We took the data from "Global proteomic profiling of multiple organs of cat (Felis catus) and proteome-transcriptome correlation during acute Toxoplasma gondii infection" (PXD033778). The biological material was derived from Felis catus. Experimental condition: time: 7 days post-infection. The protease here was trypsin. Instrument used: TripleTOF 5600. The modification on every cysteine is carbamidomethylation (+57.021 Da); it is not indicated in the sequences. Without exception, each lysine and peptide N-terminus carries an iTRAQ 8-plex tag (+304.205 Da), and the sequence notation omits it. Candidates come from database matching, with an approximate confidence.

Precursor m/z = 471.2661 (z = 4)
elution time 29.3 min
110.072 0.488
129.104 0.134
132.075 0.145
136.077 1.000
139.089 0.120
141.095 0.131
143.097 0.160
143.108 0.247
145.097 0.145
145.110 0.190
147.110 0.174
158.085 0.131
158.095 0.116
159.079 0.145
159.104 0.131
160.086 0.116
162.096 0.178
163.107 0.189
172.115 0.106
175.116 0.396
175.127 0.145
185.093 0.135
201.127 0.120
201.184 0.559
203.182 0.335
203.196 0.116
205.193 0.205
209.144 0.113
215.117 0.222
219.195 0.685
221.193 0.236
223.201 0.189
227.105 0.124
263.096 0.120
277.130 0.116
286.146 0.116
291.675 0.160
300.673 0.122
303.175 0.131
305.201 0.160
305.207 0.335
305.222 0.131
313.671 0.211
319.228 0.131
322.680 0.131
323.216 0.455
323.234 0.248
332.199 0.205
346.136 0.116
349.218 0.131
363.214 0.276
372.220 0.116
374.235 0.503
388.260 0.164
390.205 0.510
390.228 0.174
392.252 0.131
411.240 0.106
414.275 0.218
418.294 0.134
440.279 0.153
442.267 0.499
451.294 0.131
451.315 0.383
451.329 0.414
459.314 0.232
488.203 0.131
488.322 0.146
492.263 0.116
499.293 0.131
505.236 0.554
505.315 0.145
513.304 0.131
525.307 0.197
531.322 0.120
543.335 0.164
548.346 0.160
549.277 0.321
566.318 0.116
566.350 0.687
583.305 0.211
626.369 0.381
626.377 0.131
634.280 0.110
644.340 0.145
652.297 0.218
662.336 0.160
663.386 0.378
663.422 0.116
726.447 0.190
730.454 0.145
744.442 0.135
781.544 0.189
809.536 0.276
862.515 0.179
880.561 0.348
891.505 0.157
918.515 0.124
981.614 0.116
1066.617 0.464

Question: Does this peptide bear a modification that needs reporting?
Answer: No, none.

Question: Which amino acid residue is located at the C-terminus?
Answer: The residue is lysine (K).

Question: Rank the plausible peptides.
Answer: HTTVFESLPDK - 0.99

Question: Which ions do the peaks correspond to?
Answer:
ion	m/z
Imm-H	110.072
b(3) 2+	322.680
y(3) 2+	332.199
b(4)-H2O 2+	363.214
b(4) 2+	372.220
a(1)	414.275
b(1)	442.267
y(1)	451.315
b(2)-H2O	525.307
y(2)	566.350
y(3)	663.386

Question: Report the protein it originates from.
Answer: Lactotransferrin (LTF, A0ABI7ZHK1), residues 230 to 240.